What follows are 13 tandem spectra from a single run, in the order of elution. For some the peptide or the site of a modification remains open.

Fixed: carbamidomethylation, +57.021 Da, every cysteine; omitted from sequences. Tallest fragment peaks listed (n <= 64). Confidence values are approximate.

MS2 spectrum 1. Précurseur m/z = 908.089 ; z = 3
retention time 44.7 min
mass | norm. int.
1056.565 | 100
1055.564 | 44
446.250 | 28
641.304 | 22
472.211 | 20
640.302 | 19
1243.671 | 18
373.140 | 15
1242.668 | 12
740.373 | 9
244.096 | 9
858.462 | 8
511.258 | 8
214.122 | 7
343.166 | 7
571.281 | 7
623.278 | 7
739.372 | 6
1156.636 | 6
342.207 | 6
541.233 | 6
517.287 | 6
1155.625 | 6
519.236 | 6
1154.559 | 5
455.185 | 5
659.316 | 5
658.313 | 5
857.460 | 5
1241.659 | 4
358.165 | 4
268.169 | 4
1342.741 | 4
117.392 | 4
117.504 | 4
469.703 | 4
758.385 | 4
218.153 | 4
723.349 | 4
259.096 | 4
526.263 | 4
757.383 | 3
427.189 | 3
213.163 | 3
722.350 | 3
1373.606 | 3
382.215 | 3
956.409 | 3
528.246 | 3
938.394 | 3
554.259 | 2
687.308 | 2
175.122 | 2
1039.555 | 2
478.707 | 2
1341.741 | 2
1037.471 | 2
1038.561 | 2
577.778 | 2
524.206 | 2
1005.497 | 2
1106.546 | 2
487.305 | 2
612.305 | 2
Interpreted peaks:
- y2 +AK, 218.153
- y4 +PM, 446.250
- y5 +A, 517.287
- y9, 1005.497
- y10 +T, 1106.546
- b9, 956.409
- b9++, 478.707
- b10++ +V, 528.246
- b11 +V, 1154.559
- b11++, 577.778
- b9-H2O, 938.394
- b9-H2O++, 469.703
- b10-H2O, 1037.471
- b10-H2O++, 519.236
Proposed sequence: HSELDGSETVVSGASCTTNCLAPMAK
How sure: 90%
Modifications: only the fixed ones; Chemical formula: C109H180N32O43S3; Monoisotopic mass: 2721.2044 Da; Intensity explained: 14%; Termini: one end was not made by the enzyme

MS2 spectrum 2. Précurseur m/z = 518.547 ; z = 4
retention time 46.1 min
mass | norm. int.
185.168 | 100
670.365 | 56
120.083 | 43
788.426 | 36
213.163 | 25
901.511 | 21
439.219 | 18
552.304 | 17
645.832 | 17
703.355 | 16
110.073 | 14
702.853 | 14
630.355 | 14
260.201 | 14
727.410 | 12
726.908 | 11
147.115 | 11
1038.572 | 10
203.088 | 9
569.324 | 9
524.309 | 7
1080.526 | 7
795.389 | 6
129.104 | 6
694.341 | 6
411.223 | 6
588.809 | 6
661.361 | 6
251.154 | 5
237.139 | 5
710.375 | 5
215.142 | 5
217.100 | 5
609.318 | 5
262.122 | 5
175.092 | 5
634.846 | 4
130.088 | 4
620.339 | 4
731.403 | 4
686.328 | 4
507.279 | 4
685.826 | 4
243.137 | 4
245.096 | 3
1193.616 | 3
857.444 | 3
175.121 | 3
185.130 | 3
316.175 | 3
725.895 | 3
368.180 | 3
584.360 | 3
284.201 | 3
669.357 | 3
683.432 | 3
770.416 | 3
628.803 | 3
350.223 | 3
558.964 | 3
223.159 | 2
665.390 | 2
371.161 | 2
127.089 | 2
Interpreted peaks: none
Proposed sequence: not identified

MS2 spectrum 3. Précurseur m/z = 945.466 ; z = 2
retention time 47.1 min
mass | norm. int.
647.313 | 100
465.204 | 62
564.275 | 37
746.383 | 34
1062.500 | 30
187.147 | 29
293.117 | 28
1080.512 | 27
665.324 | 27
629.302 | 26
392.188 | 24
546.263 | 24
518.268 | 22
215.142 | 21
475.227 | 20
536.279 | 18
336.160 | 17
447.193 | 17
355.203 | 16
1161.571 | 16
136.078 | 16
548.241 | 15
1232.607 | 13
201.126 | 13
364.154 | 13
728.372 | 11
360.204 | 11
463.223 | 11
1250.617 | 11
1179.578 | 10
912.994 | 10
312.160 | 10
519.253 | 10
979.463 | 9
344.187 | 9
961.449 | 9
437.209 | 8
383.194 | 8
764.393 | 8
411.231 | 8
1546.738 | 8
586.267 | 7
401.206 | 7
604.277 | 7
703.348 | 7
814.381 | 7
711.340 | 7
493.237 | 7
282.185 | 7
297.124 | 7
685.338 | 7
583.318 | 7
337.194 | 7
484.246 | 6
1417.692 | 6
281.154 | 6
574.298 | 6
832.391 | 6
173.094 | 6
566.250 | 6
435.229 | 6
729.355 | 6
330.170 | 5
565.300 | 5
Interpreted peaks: none
Proposed sequence: unknown

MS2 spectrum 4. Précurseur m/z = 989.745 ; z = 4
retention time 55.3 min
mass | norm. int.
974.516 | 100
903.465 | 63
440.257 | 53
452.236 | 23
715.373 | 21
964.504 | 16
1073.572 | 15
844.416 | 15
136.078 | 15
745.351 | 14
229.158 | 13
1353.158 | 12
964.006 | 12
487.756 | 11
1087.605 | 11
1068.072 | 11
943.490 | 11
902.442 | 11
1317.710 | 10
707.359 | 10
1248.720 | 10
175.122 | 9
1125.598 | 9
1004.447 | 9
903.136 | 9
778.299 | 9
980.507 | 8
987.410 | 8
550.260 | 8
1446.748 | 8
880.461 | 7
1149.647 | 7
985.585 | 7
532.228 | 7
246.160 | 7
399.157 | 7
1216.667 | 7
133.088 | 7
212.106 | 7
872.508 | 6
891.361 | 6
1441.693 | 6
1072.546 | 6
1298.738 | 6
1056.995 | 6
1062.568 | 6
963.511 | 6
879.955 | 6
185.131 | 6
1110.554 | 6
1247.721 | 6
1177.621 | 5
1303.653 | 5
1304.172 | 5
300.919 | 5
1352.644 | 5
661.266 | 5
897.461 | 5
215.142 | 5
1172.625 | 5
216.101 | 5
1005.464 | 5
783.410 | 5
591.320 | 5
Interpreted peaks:
- y1 +R, 175.122
- y5, 591.320
- y8 +PSQ, 903.465
- y8++, 452.236
- y9 +A, 974.516
- y9++, 487.756
- y10 +V, 1073.572
- y21++, 1068.072
- y22++ +D, 1125.598
- b7, 745.351
- b8 +V, 844.416
- b9 +V, 943.490
Proposed sequence: DSKDDAIVVCNMENIDPVGVHTGDSIVVAPSQTLSDR isolated at M+2
How sure: 70%
Could also be: DSKDDAIVVCNMEN(deam)IDPVGVHTGDSIVVAPSQTLSDR isolated at M+1 (15%); DSKDDAIVVCN(deam)MENIDPVGVHTGDSIVVAPSQTLSDR isolated at M+1 (5%)
A deamidated peptide is hard to tell from a heavier isotope of the unmodified one.

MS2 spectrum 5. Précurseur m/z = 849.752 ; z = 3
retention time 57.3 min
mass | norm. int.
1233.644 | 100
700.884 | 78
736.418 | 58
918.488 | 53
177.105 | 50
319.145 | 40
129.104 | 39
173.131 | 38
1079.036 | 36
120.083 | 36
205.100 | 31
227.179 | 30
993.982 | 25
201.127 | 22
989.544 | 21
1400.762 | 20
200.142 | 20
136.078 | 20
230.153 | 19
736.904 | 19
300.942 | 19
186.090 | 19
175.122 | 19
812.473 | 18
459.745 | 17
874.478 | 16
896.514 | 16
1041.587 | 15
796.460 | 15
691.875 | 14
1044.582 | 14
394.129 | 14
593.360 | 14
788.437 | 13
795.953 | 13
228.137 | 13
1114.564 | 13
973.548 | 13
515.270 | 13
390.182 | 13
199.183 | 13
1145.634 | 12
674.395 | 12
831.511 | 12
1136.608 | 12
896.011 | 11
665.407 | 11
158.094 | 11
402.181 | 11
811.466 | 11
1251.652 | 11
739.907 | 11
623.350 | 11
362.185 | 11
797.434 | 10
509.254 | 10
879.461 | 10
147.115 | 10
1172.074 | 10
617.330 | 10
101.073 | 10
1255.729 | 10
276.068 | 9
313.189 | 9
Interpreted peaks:
- y1 +R, 175.122
- y7, 918.488
- y7++, 459.745
- y10 +PFA, 1233.644
- y10++, 617.330
- y16++, 993.982
- y18++ +GI, 1079.036
- y19++ +A, 1114.564
- b2 +GF, 205.100
- b3 +N, 319.145
- b4 +A, 390.182
- y1-NH3, 158.094
- a2, 177.105
- a4, 362.185
- int(DDY), 394.129
- immonium Q, 101.073
- immonium F, 120.083
- immonium Y, 136.078
Proposed sequence: GFNAGIDDYMTKPFAPEELQFR isolated at M+1
How sure: 90%
Modifications: none; Chemical formula: C116H168N28O35S; Monoisotopic mass: 2545.1948 Da; Intensity explained: 39%

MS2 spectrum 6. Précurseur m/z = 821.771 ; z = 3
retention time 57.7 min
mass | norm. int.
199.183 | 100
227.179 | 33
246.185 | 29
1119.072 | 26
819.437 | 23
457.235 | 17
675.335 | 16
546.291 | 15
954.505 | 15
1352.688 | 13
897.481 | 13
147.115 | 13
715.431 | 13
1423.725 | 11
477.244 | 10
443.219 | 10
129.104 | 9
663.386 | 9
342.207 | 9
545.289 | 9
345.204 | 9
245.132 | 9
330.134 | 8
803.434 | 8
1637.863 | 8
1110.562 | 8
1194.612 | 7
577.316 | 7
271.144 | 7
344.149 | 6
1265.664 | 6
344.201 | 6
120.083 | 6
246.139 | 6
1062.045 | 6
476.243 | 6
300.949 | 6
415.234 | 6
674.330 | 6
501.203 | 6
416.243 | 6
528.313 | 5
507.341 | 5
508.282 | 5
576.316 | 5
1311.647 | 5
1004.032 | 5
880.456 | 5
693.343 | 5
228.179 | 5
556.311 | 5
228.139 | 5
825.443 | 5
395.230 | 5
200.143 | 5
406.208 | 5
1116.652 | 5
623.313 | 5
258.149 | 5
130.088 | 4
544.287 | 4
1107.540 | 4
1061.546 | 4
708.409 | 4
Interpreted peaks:
- y1 +K, 147.115
- y2 +V, 246.185
- y4 +FD, 508.282
- y5 +D, 623.313
- y7 +EK, 880.456
- y10 +SNI, 1194.612
- y11 +A, 1265.664
- y12 +S, 1352.688
- y13 +A, 1423.725
- y15 +TL, 1637.863
- y15++, 819.437
- y17++ +GV, 897.481
- y18++ +N, 954.505
- y19++ +V, 1004.032
- y20++ +D, 1061.546
- y21++ +D, 1119.072
- b2 +LI, 227.179
- b3 +D, 342.207
- b4 +D, 457.235
- b5 +V, 556.311
- y1-H2O, 129.104
- y1-NH3, 130.088
- y9-H2O++, 545.289
- y21-NH3++, 1110.562
- a2, 199.183
- a5, 528.313
- int(NI-CO), 200.143
- int(NI), 228.139
- int(EK), 258.149
- int(VNG), 271.144
- int(DDV), 330.134
- int(IDD), 344.149
- int(IDDV), 443.219
- immonium F, 120.083
- b2 iso1, 228.179
- y20++ iso1, 1062.045
Proposed sequence: LIDDVNGVTLASASNIEKDFDVK
How sure: 99%
Modifications: none; Chemical formula: C107H175N27O39; Monoisotopic mass: 2462.2540 Da; Intensity explained: 70%; Organism: Brochothrix thermosphacta; Termini: one end was not made by the enzyme

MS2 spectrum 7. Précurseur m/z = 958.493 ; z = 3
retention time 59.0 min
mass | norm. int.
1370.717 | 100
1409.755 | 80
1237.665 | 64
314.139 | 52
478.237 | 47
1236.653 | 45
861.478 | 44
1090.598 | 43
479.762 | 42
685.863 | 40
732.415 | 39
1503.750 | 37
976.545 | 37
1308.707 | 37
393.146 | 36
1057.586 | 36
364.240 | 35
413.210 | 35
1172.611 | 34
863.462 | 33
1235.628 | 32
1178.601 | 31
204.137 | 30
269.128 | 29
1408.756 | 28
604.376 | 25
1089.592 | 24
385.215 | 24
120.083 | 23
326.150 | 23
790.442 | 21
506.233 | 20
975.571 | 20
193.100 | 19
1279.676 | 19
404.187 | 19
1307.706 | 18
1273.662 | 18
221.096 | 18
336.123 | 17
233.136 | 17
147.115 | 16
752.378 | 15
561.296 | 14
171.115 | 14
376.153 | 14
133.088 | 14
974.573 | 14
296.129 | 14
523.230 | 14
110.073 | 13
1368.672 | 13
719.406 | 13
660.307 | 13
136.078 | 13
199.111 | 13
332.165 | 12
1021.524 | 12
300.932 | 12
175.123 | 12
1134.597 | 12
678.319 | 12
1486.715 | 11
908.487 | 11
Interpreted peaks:
- y1 +R, 175.123
- y8++, 479.762
- y9 +V, 1057.586
- y10 +D, 1172.611
- y11 +T, 1273.662
- y12 +P, 1370.717
- y12++, 685.863
- b3 +LLH, 364.240
- b7, 732.415
- b8 +M, 863.462
- b9 +L, 976.545
- b11 +SN(deam), 1178.601
- b12 +G, 1235.628
- b15 +PGN, 1503.750
- b15++, 752.378
- b15-NH3, 1486.715
- int(PGN), 269.128
- int(PTD-H2O), 296.129
- int(PTD), 314.139
- int(GPGN), 326.150
- int(PTDV), 413.210
- immonium H, 110.073
Proposed sequence: LLHPDGVMLSN(deam)GPGNPTDVPEALEMIR
How sure: 85%
Modifications: deamidation on N11; Chemical formula: C124H201N33O41S2; Monoisotopic mass: 2872.4099 Da; Intensity explained: 42%; Organism: Brochothrix thermosphacta

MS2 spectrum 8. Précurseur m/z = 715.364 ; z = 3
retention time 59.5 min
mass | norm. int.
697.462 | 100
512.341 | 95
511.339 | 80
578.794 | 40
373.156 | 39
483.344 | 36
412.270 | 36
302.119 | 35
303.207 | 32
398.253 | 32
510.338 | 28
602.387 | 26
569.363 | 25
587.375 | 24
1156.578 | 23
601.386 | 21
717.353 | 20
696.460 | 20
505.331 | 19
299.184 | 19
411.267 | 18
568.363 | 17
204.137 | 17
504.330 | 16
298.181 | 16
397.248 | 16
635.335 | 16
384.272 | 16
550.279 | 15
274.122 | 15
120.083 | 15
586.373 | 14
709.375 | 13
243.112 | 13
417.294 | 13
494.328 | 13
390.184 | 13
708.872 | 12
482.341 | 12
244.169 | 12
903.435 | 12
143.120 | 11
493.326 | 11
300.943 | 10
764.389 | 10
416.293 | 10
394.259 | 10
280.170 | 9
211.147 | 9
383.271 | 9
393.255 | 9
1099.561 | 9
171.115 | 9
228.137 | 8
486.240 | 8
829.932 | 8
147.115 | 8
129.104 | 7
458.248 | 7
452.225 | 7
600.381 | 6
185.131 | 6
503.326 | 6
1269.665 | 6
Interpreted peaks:
- y6, 717.353
- y7 +W, 903.435
- y9 +PV, 1099.561
- y9++, 550.279
- y10 +G, 1156.578
- y10++, 578.794
- y11 +I, 1269.665
- y11++, 635.335
- y12++ +F, 708.872
- y14++ +NQ, 829.932
- b3 +D(-h2o)GF, 302.119
- b4 +A, 373.156
- b5 +L, 486.240
- y13-NH3++, 764.389
- a3, 274.122
- a5, 458.248
- int(NQF), 390.184
- immonium F, 120.083
- y12++ iso1, 709.375
Proposed sequence: D(-h2o)GFALNQFIGPVWHGAYNR
How sure: 85%
Modifications: dehydration on D1; Chemical formula: C101H138N28O25; Monoisotopic mass: 2143.0388 Da; Intensity explained: 25%

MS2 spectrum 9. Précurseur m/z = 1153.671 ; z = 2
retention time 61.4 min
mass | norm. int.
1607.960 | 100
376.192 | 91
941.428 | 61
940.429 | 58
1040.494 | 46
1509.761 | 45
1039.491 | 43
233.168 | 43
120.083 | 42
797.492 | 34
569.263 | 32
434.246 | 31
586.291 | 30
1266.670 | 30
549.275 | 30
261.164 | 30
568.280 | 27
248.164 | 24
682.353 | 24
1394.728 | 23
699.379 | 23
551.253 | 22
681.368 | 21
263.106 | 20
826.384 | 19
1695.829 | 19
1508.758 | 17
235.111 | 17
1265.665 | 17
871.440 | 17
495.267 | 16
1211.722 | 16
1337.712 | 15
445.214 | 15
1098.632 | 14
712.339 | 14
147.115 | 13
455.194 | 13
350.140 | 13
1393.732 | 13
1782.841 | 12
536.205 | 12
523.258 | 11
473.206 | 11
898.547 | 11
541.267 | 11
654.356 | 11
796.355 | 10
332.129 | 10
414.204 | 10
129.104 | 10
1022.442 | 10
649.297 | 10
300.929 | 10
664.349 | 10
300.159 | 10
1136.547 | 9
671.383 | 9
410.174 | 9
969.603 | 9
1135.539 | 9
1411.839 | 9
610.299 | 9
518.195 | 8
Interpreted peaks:
- y1 +K, 147.115
- y7, 797.492
- y8 +T, 898.547
- y10 +EA, 1098.632
- y11 +I, 1211.722
- y13 +TV, 1411.839
- y15 +PV, 1607.960
- b5, 473.206
- b6 +L, 586.291
- b7 +I, 699.379
- y1-H2O, 129.104
- b5-H2O, 455.194
- b6-H2O, 568.280
- b6-NH3, 569.263
- b7-H2O, 681.368
- b7-NH3, 682.353
- a5, 445.214
- a7, 671.383
- int(GEL), 300.159
- int(NGEL), 414.204
Proposed sequence: TANGELIPVTVIEATPNVVLQK
How sure: 90%
Modifications: none; Chemical formula: C103H176N26O33; Monoisotopic mass: 2305.2893 Da; Intensity explained: 30%; Organism: Brochothrix thermosphacta; Termini: one end was not made by the enzyme

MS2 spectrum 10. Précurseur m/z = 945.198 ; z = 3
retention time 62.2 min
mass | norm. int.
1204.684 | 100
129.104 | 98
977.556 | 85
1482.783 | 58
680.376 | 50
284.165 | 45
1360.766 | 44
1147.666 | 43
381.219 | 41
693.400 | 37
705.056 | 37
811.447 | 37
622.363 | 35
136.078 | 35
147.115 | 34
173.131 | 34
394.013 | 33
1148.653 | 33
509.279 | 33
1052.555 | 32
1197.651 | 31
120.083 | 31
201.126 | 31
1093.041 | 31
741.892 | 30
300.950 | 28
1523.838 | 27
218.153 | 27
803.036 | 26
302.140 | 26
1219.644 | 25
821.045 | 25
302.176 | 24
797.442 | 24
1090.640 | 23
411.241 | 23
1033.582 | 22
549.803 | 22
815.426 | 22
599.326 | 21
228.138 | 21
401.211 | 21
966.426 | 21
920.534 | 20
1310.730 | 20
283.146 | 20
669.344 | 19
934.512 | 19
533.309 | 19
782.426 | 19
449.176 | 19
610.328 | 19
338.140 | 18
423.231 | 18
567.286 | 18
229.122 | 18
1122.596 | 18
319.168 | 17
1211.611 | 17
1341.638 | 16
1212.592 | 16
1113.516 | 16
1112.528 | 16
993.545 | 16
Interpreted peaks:
- y1 +K, 147.115
- y2 +A, 218.153
- y3 +Y, 381.219
- y4 +Q, 509.279
- y5 +L, 622.363
- y6 +A, 693.400
- y8 +NL, 920.534
- y9 +G, 977.556
- y10 +L, 1090.640
- y11 +G, 1147.666
- y12 +G, 1204.684
- y14 +GV, 1360.766
- y15 +Y, 1523.838
- b3 +VSD, 302.140
- b4 +V, 401.211
- b8, 811.447
- b11 +W(ox)LA, 1197.651
- b11++, 599.326
- b12 +I, 1310.730
- y1-H2O, 129.104
- y2-NH3, 201.126
- int(NL), 228.138
- int(PGQ), 283.146
- int(KPGQ), 411.241
- int(PGQW(ox)LA), 669.344
- immonium Y, 136.078
Proposed sequence: VSDVKPGQW(ox)LAIYGVGGLGNLALQYAK
How sure: 70%

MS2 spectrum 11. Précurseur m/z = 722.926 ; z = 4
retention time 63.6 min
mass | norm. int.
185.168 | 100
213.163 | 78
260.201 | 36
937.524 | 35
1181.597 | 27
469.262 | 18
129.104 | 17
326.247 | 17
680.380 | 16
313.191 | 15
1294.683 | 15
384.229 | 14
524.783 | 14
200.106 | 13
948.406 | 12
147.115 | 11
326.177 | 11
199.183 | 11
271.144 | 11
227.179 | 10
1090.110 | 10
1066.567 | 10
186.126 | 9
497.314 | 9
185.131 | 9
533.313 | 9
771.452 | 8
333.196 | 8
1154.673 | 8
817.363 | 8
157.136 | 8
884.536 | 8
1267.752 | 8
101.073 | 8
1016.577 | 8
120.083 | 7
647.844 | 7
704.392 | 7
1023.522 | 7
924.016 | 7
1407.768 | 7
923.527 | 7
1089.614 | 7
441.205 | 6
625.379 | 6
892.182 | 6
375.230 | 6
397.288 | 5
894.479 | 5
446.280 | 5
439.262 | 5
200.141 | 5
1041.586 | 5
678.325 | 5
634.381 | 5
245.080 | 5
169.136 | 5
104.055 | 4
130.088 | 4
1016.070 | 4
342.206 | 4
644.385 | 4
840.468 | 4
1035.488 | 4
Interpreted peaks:
- y1 +K, 147.115
- y2 +L, 260.201
- y3 +D, 375.230
- y5 +HL, 625.379
- y5++, 313.191
- y7 +TN, 840.468
- y8 +P, 937.524
- y8++, 469.262
- y9 +E, 1066.567
- y10 +D, 1181.597
- y11 +L, 1294.683
- y11++, 647.844
- y12 +L, 1407.768
- y12++, 704.392
- y18++, 1016.070
- y19++ +F, 1089.614
- y24+++, 892.182
- b2 +VL, 213.163
- b3 +L, 326.247
- b4 +A, 397.288
- y1-H2O, 129.104
- y1-NH3, 130.088
- y9-H2O++, 524.783
- a2, 185.168
- int(LA-CO), 157.136
- int(LA), 185.131
- int(GK), 186.126
- int(LL-CO), 199.183
- int(AQ), 200.106
- int(LL), 227.179
- int(DE), 245.080
- int(AQA), 271.144
- int(PDI), 326.177
- int(FGK), 333.196
- int(DIL), 342.206
- int(LAQA), 384.229
- int(PDIL), 439.262
- int(LFGK), 446.280
- immonium Q, 101.073
- immonium F, 120.083
- y18++ iso1, 1016.577
- y19++ iso1, 1090.110
Proposed sequence: VLLAQALFGKPDILLLDEPTNHLDLK isolated at M+2
How sure: 98%
Modifications: none; Chemical formula: C134H220N32O38; Monoisotopic mass: 2885.6266 Da; Intensity explained: 80%; Organism: Brochothrix thermosphacta

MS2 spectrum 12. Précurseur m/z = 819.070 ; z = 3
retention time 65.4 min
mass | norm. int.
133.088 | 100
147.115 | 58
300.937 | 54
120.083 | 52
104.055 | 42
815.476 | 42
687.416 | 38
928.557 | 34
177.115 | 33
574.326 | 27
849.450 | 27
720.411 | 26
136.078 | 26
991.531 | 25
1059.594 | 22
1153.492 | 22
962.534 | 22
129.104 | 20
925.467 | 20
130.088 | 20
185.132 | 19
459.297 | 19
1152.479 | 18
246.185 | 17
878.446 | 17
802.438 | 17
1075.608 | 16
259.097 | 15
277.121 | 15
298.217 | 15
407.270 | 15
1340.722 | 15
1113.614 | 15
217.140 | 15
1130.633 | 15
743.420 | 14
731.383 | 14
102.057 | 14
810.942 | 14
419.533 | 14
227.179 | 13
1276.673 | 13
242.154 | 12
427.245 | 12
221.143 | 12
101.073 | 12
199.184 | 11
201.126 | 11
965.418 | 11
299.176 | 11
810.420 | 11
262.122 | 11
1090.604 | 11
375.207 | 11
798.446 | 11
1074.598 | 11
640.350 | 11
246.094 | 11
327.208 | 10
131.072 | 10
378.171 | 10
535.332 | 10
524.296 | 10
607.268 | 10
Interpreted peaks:
- y1 +K, 147.115
- y2 +V, 246.185
- y4 +NV, 459.297
- y5 +D, 574.326
- y6 +L, 687.416
- y7 +Q, 815.476
- y8 +I, 928.557
- y9 +M, 1059.594
- y10 +A, 1130.633
- y16++, 925.467
- b2 +MN, 246.094
- y1-H2O, 129.104
- y1-NH3, 130.088
- y7-NH3, 798.446
- y10-NH3, 1113.614
- y14-NH3++, 810.420
- int(TFE), 378.171
- immonium Q, 101.073
- immonium E, 102.057
- immonium M, 104.055
- immonium F, 120.083
Proposed sequence: MNEETNVTFEEAMIQLDNVVK isolated at M+1
How sure: 98%
Modifications: none; Chemical formula: C104H168N26O38S2; Monoisotopic mass: 2453.1454 Da; Intensity explained: 40%; Organism: Brochothrix thermosphacta

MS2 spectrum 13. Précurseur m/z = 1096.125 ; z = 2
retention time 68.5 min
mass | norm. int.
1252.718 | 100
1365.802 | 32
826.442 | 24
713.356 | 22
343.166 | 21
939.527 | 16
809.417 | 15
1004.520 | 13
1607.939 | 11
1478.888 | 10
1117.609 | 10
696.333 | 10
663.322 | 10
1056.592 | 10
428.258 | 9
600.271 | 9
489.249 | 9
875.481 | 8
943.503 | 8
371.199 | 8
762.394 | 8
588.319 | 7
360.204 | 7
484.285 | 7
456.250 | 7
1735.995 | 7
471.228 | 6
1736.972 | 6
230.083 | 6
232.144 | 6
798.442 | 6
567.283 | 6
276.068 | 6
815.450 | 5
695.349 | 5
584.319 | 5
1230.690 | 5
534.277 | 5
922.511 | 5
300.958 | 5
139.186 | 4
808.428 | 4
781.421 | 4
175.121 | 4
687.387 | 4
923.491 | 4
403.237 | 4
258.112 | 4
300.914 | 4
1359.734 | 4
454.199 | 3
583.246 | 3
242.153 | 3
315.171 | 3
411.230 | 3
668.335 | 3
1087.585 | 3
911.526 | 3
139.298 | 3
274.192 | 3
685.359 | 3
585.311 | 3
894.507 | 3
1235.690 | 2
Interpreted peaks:
- y1 +R, 175.121
- y2 +G, 232.144
- y3 +Q, 360.204
- y4 +E, 489.249
- y5 +V, 588.319
- y6 +V, 687.387
- y7 +Q, 815.450
- y8 +Q, 943.503
- y9 +L, 1056.592
- y11 +PV, 1252.718
- y12 +L, 1365.802
- y13 +I, 1478.888
- y14 +E, 1607.939
- y15 +Q, 1735.995
- b3 +IN(deam)N, 343.166
- b4 +I, 456.250
- b6 +QE, 713.356
- b7 +I, 826.442
- b8 +L, 939.527
- y11-NH3, 1235.690
- b5-NH3, 567.283
- b6-H2O, 695.349
- b6-NH3, 696.333
- b7-H2O, 808.428
- b7-NH3, 809.417
- a3, 315.171
- a4, 428.258
- a6, 685.359
- a7, 798.442
- a8, 911.526
- int(IQ), 242.153
- int(QE), 258.112
- int(IQE), 371.199
- int(N(deam)NIQ), 471.228
- int(IQEI), 484.285
Proposed sequence: IN(deam)NIQEILPVLQQVVEQGR
How sure: 55%
Could also be: INN(deam)IQEILPVLQQVVEQGR (45%)
The peaks do not settle the modification site.

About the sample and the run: Recorded for this sample: material: bacterial cells; medium: meat simulation medium; time: exponential growth phase. Proteins were cut into peptides with trypsin. Fragment spectra were generated by HCD and measured on Q Exactive HF-X.